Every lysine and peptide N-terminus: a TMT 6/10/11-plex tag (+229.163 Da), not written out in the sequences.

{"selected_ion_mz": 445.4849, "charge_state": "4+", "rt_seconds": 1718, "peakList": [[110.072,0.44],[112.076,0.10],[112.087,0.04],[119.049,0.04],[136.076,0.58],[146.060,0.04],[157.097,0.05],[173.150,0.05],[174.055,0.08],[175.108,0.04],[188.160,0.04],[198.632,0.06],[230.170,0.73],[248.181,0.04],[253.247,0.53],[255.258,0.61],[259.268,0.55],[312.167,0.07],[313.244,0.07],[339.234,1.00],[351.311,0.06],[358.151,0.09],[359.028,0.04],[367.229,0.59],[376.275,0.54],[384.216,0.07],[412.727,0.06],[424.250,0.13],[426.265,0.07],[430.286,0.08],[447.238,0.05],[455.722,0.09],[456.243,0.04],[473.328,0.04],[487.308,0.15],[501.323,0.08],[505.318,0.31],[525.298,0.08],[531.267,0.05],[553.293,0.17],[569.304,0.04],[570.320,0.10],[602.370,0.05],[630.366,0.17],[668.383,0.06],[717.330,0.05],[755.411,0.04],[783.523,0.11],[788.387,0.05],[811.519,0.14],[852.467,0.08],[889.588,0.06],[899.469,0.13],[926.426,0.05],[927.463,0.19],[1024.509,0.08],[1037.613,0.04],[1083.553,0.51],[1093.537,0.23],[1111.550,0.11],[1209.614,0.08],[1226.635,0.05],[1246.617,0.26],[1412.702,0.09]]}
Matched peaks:
* 376.28 = y(1) +K
* 505.32 = y(2) +E
* 668.38 = y(3) +Y
* 755.41 = y(4) +S
* 852.47 = y(5) +P
* 1226.64 = y(7) +W[Dioxidation]R
* 1412.70 = y(9) +GE
* 367.23 = b(1) +H
* 424.25 = b(2) +G
* 553.29 = b(3) +E
* 927.46 = b(5) +W[Dioxidation]R
* 1024.51 = b(6) +P
* 1111.55 = b(7) +S
* 487.31 = y(2)-H2O
* 1209.61 = y(7)-NH3
* 455.72 = b(5)-NH3^2+
* 1093.54 = b(7)-H2O
* 339.23 = a(1)
* 525.30 = a(3)
* 899.47 = a(5)
* 1083.55 = a(7)
* 110.07 = Imm-H
* 112.09 = Imm-R-NH3
* 136.08 = Imm-Y
* 230.17 = cleaved tag
Peptide: HGEW[Dioxidation]RPSYEK, probability 0.90
Elemental formula: C74[13C]8H121N19[15N]2O23
Calculated monoisotopic mass: 1777.9153 Da
Backbone bonds with an ion: 8 of 9
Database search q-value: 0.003
Measured neutral mass: 1777.910 Da
Order taken from the database: W4-R5

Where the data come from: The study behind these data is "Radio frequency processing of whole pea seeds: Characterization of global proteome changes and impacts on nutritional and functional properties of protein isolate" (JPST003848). The sample was sourced from Lathyrus oleraceus subsp. oleraceus. Yellow pea seeds were treated with radio frequency processing and the protein isolate was analysed by TMT-labelled global proteomics. Runs are fractions of two TMT plexes; the mixed conditions are labelled within each run. Proteins were digested with trypsin. Which instrument? Q Exactive.